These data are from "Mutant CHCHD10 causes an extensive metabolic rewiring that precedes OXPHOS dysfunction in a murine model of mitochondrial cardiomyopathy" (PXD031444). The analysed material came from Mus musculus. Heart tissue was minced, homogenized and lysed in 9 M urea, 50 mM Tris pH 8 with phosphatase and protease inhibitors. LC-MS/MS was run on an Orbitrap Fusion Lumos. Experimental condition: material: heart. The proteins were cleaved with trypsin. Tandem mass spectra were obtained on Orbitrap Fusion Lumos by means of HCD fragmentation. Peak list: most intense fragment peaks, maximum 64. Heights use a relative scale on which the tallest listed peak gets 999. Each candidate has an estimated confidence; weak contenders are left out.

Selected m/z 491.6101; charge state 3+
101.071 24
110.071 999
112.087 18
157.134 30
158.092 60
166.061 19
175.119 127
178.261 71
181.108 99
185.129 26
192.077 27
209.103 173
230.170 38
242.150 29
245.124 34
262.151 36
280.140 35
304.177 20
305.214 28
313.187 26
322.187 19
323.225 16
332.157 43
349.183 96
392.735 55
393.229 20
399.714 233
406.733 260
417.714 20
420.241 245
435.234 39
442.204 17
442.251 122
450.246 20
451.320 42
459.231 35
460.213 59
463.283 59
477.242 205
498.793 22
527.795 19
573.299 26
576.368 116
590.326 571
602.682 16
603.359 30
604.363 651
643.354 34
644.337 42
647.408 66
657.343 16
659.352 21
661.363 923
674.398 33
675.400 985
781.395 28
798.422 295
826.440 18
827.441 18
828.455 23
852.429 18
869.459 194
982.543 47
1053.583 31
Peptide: (tmtpro)-N(deam)ALAHALQSSR
Chance of being right: 0.99
PTMs: a TMTpro tag on the N-terminus and deamidation on N1; Monoisotopic mass: 1471.8068 Da; Precursor mass error: +1.1 ppm; Cleavages seen: 10 of 10; Order not shown by the fragments: none
Peak labels:
y1 175.119
y2 262.151
y3 349.183
y4 477.242
y5 590.326
y6 661.363
y7 798.422
y7++ 399.714
y8 869.459
y8++ 435.234
y9 982.543
y10 1053.583
b1 420.241
b3 604.363
b4 675.400
b5++ 406.733
b6++ 442.251
b7++ 498.793
y1-NH3 158.092
y2-NH3 245.124
y3-NH3 332.157
y4-H2O 459.231
y4-NH3 460.213
y5-NH3 573.299
y6-H2O 643.354
y6-NH3 644.337
y7-NH3 781.395
y8-NH3 852.429
a2 463.283
a3 576.368
a4 647.408
int(AL-CO) 157.134
int(AH-CO) 181.108
int(AL) 185.129
int(AH) 209.103
int(LQ) 242.150
int(AHA) 280.140
int(ALQ) 313.187
int(LAH) 322.187
int(HALQ) 450.246
immonium Q 101.071
immonium H 110.071
immonium R-NH3 112.087
intact tag 305.214